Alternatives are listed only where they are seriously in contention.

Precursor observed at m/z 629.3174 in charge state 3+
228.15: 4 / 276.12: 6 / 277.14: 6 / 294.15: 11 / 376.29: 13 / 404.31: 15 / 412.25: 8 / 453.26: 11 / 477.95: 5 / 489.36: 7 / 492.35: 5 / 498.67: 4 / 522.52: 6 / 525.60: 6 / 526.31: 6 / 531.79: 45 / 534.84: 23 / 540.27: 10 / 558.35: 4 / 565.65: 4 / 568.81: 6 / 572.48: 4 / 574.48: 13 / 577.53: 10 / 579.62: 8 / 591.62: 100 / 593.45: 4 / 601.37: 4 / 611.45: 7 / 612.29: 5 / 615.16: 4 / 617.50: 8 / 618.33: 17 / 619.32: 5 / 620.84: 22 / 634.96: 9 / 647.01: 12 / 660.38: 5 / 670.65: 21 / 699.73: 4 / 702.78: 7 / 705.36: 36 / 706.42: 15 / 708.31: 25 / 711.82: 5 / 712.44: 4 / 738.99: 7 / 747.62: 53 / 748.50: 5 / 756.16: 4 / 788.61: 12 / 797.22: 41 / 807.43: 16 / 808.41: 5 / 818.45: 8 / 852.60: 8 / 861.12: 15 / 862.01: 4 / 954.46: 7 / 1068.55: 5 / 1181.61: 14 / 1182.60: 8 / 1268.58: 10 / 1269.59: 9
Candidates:
  [+229.1629]-FDPAM[+15.9949]FNISPGAVQF (90%)
Modifications: a TMT 6/10/11-plex tag on the N-terminus and oxidation on M5 | Precursor error: +1.1 ppm | Intensity explained: 59% | Protein match: NudC domain-containing protein 3 (NUDCD3, Q8IVD9) | Position in protein: 347-361 | Organism: Homo sapiens | Observed mass: 1884.930 Da | Residues whose order the peaks leave open: F1-D2, P3-A4, P10-G11
Marked peaks:
- 276.12: y2-H2O
- 277.14: y2-NH3
- 294.15: y2
- 376.29: y3-NH3
- 404.31: b5²⁺
- 492.35: b2
- 534.84: b7²⁺
- 591.62: b8²⁺
- 601.37: y6-NH3
- 618.33: y6
- 619.32: y6 isotope
- 634.96: b9²⁺
- 660.38: b4
- 705.36: y7
- 706.42: y7 isotope
- 711.82: b11²⁺
- 747.62: b12²⁺
- 797.22: b13²⁺
- 807.43: b5
- 808.41: b5 isotope
- 818.45: y8
- 861.12: b14²⁺
- 954.46: b6
- 1068.55: b7
- 1181.61: b8
- 1182.60: b8 isotope
- 1268.58: b9
- 1269.59: b9 isotope

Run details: Sampled organism(s): Homo sapiens. Experimental condition: fraction: 17. Digestion was done with trypsin. Precursors were fragmented using CID; instrument: Orbitrap Fusion Lumos. Fragment m/z values are accurate only to about 0.5.